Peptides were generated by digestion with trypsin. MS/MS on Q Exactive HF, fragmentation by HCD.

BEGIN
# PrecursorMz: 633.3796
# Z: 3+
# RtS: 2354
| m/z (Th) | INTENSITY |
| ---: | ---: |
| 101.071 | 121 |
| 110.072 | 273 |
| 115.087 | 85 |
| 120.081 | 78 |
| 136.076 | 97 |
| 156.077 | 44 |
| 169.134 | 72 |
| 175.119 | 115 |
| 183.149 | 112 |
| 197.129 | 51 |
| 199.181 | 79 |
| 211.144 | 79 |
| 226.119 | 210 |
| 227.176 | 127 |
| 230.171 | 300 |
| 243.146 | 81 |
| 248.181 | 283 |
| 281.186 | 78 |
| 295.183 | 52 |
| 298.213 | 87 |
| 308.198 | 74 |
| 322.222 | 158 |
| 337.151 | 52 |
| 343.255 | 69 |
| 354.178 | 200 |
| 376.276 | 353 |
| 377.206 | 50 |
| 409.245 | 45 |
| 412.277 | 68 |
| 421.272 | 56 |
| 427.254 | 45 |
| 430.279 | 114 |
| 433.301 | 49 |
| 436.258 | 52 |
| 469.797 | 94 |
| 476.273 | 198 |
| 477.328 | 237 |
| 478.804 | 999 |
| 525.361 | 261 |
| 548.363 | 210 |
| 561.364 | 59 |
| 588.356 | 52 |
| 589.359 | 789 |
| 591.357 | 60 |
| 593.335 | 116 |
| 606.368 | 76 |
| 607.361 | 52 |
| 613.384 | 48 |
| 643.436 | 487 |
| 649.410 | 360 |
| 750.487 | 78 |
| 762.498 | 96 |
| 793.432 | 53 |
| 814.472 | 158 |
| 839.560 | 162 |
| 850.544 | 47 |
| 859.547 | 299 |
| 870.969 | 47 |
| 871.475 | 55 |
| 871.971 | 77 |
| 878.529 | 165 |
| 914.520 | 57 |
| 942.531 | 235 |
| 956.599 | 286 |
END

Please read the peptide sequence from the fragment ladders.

A neutral mass of 1897.117 Da follows from the precursor at m/z 633.3796 with charge 3+.

y series, read from the C-terminus, beginning at water plus a proton (19.018):
y1 376.276: +357.258 = K(+229.16)
y2 477.328: +101.052 = T
y3 548.363: +71.035 = A
y4 649.410: +101.047 = T
y5 762.498: +113.088 = L/I
y6 859.547: +97.049 = P
y7 956.599: +97.052 = P
Taking the last y ion from MH+ leaves 941.53 = residues not identified by this step

b ladder from the N-terminus, baseline proton = 1.007:
b1 377.206: +376.199 = M(+15.99) with the terminal +229.16
b2 476.273: +99.067 = V
b3 589.359: +113.086 = L/I
b5 814.472: +225.113 = a gap that could be P + Q
b6 942.531: +128.059 = Q

Together the steps give [TMT6plex]-M[Oxidation]VL<gap 225.113>QPPLTATK[TMT6plex], with each open stretch written as its mass. Any L could be I.

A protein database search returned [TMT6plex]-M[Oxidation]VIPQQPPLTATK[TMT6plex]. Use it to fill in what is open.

The gap of 225.113 is PQ, calculated 225.111.
Calculated mass 1897.111 Da; observed 1897.117 Da.

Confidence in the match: confident, 99%
Matched peaks: y1 376.276 | y2 477.328 | y3 548.363 | y4 649.410 | y5 762.498 | y6 859.547 | y6(2+) 430.279 | y7 956.599 | y7(2+) 478.804 | b1 377.206 | b2 476.273 | b3 589.359 | b5 814.472 | b6 942.531 | y6-18(2+) 421.272 | y7-18(2+) 469.797 | b2-64 412.277 | b3-64 525.361 | b6-64 878.529 | a3 561.364 | int IP-28 183.149 | int IP 211.144 | int PQ 226.119 | int PPL 308.198 | int PQQ 354.178 | int PPLT 409.245 | int QPPL 436.258 | Imm-Q 101.071 | intact tag 230.171